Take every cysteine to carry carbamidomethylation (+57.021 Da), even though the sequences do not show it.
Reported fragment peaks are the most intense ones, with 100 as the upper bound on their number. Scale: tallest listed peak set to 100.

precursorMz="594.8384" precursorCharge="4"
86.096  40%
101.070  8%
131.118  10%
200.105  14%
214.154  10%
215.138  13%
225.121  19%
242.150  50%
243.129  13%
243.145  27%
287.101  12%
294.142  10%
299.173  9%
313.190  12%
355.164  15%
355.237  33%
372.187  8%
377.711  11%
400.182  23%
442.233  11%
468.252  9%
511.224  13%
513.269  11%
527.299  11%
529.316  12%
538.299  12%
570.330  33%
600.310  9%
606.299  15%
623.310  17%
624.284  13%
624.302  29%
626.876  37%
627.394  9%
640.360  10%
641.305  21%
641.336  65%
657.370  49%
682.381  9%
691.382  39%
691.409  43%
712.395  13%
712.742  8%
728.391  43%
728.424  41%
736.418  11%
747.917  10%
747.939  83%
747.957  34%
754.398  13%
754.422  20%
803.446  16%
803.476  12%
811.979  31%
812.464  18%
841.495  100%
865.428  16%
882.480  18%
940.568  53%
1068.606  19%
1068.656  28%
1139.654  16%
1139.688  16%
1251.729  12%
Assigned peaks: 747.939 is y13++; 86.096 is immonium L/I; 570.330 is y5+; 754.422 is b7+; 882.480 is b9+; 803.446 is y15-NH3++; 377.711 is b7++; 527.299 is y9++; 736.418 is b7-H2O+; 640.360 is y11-NH3++; 101.070 is immonium Q
Peptide call: RPLSQATGAVVSRPVTWQGPLR (tentative, 60%)
Neutral mass: 2375.324 Da

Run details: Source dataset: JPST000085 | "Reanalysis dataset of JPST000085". The sample was obtained from Homo sapiens. iPSC (585A1) protein digest analysed without prefractionation on a 2-m monolithic silica C18 capillary column, TripleTOF 5600; searched with ProteinPilot, X!Tandem and Comet against UniProt/Swiss-Prot human, 1% FDR. Experimental condition: strain: 585A1 induced pluripotent stem cell line; material: cells. The peptides come from proteins digested with trypsin. For these measurements the instrument was TripleTOF 5600.